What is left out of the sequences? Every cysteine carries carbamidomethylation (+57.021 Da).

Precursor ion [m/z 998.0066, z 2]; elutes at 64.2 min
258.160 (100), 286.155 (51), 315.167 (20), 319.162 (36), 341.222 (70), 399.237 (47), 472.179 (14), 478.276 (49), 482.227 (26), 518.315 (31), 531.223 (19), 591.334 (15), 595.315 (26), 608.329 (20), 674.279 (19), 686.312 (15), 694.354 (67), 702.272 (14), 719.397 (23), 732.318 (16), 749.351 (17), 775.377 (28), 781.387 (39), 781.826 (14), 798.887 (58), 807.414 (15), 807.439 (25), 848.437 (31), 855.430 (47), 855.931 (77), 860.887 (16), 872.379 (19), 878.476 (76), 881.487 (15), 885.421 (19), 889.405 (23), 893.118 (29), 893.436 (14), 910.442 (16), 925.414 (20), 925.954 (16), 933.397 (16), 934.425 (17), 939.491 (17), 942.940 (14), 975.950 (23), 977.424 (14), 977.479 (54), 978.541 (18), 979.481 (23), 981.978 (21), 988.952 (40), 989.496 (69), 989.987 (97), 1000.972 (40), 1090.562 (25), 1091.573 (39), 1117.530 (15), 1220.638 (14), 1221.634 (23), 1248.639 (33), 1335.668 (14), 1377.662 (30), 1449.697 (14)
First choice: WVIFNDENVALSEHPPK
ID confidence: confident, 99%
Precursor mass error: +4.4 ppm | Explained intensity: 44% | Stretches of unproven order: W1-V2, N8-V9, S12-E13, P15-K17
Fragment annotation:
258.160 100 a2
286.155 51 b2
315.167 20 ?
319.162 36 ?
341.222 70 y3
399.237 47 b3
472.179 14 ?
478.276 49 y4
482.227 26 ?
518.315 31 ?
531.223 19 ?
591.334 15 ?
595.315 26 ?
608.329 20 ?
674.279 19 ?
686.312 15 ?
694.354 67 y6
702.272 14 ?
719.397 23 ?
732.318 16 ?
749.351 17 ?
775.377 28 b6
781.387 39 ?
781.826 14 ?
798.887 58 y14^2+
807.414 15 ?
807.439 25 y7
848.437 31 ?
855.430 47 y15^2+
855.931 77 y15^2+ 13C
860.887 16 ?
872.379 19 ?
878.476 76 y8
881.487 15 ?
885.421 19 ?
889.405 23 ?
893.118 29 ?
893.436 14 ?
910.442 16 ?
925.414 20 ?
925.954 16 ?
933.397 16 ?
934.425 17 ?
939.491 17 ?
942.940 14 ?
975.950 23 ?
977.424 14 ?
977.479 54 ?
978.541 18 ?
979.481 23 ?
981.978 21 ?
988.952 40 ?
989.496 69 precursor-NH3^2+
989.987 97 ?
1000.972 40 ?
1090.562 25 ?
1091.573 39 y10
1117.530 15 b9
1220.638 14 y11
1221.634 23 ?
1248.639 33 ?
1335.668 14 y12
1377.662 30 ?
1449.697 14 y13

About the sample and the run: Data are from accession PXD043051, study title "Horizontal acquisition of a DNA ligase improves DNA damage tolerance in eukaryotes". Taxon: Adineta vaga. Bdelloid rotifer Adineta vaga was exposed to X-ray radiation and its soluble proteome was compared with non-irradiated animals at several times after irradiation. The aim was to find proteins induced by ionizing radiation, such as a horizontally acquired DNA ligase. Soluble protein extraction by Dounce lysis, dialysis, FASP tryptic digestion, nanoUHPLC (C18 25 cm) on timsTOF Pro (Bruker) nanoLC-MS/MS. Experimental condition: material: whole animal soluble protein extract. The digest was prepared with trypsin. Instrument for these spectra: timsTOF Pro.